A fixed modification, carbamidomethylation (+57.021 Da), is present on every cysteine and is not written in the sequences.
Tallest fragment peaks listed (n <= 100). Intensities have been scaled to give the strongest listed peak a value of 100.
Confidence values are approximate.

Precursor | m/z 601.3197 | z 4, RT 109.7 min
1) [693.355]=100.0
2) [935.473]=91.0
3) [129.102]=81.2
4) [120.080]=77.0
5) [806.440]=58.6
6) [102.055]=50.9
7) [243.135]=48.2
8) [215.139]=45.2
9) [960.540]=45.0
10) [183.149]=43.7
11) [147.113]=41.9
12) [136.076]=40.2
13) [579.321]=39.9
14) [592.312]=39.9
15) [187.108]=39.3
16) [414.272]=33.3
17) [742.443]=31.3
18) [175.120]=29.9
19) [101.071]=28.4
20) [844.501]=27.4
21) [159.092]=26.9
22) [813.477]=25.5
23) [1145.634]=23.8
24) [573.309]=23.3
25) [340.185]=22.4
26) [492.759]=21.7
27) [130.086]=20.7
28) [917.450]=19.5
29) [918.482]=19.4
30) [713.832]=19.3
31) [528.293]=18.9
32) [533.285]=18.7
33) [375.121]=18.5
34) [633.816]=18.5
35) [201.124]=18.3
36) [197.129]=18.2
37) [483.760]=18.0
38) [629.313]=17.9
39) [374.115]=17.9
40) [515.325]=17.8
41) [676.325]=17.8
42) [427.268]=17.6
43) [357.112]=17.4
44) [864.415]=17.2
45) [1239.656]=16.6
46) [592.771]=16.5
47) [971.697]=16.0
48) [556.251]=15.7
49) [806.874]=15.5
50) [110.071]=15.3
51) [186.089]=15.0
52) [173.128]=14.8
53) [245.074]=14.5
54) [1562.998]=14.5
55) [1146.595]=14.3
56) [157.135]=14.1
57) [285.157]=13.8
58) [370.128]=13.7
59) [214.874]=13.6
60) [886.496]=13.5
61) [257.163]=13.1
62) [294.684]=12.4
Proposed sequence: LKNAVQNESVSSPIELNFDAVK
Match confidence: very likely
Close rivals: none in contention
Precursor error: +0.3 ppm
Explained intensity: 46%
Bonds covered: 8 of 21
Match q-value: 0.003
Source protein: Cytochrome b-c1 complex subunit 2, mitochondrial (QCR2, P07257)
Observed mass: 2401.250 Da
Residues whose order the peaks leave open: L1-A4, V5-S9, V10-S12, P13-I14, F18-V21
Assigned peaks: 693.355 [y6]; 935.473 [y8]; 129.102 [y1-H2O]; 120.080 [imm(F)]; 806.440 [y7]; 102.055 [imm(E)]; 147.113 [y1]; 579.321 [y5]; 101.071 [imm(Q)]; 1145.634 [y10]; 573.309 [y10++]; 340.185 [internal PIE]; 492.759 [b9++]; 130.086 [y1-NH3]; 533.285 [b10-H2O++]; 483.760 [b9-H2O++]; 629.313 [b12++]; 676.325 [y6-NH3]; 427.268 [b4]; 1239.656 [b12-H2O]; 285.157 [internal NAV]

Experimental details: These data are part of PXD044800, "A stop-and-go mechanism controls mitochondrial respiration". Taxonomy: Saccharomyces cerevisiae. The protease used was trypsin. Source instrument: Orbitrap Exploris 480.